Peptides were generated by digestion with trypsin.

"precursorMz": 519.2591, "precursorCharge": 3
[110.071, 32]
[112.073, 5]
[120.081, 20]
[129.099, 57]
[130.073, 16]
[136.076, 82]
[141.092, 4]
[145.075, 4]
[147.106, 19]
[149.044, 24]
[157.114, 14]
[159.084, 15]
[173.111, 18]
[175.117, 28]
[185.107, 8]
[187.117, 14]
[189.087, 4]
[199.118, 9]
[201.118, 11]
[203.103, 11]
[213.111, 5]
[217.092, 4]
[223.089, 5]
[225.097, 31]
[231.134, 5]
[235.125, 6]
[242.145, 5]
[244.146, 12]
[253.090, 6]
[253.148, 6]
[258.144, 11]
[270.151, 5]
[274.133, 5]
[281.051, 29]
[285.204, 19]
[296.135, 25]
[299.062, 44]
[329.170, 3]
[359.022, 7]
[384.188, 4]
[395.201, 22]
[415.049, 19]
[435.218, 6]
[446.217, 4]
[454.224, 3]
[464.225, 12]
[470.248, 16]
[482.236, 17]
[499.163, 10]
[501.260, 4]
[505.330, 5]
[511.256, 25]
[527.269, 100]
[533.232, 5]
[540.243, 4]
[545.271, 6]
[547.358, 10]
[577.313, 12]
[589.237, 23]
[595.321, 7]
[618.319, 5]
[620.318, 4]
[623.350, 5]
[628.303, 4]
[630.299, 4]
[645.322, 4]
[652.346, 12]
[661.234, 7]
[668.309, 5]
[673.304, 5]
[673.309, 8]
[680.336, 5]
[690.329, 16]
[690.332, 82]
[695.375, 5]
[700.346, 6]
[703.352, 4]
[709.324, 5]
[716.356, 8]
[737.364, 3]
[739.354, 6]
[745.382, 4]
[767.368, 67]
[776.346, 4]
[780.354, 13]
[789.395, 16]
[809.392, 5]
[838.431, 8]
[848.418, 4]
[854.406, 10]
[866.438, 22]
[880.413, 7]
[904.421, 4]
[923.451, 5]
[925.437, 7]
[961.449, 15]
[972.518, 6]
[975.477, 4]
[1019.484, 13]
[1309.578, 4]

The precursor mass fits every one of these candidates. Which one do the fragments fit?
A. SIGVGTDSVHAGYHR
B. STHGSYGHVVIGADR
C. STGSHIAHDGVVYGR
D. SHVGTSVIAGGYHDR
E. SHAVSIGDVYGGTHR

The answer is SHAVSIGDVYGGTHR, option E.

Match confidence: 0.99
Explained peaks:
175.117	y1 +R
470.248	y4 +GTH
527.269	y5 +G
690.332	y6 +Y
789.395	y7 +V
904.421	y8 +D
961.449	y9 +G
225.097	b2 +SH
296.135	b3 +A
395.201	b4 +V
482.236	b5 +S
595.321	b6 +I
652.346	b7 +G
767.368	b8 +D
384.188	b8 2+
866.438	b9 +V
673.304	y6-NH3
464.225	b5-H2O
577.313	b6-H2O
848.418	b9-H2O
258.144	int AVS
110.071	immonium H
136.076	immonium Y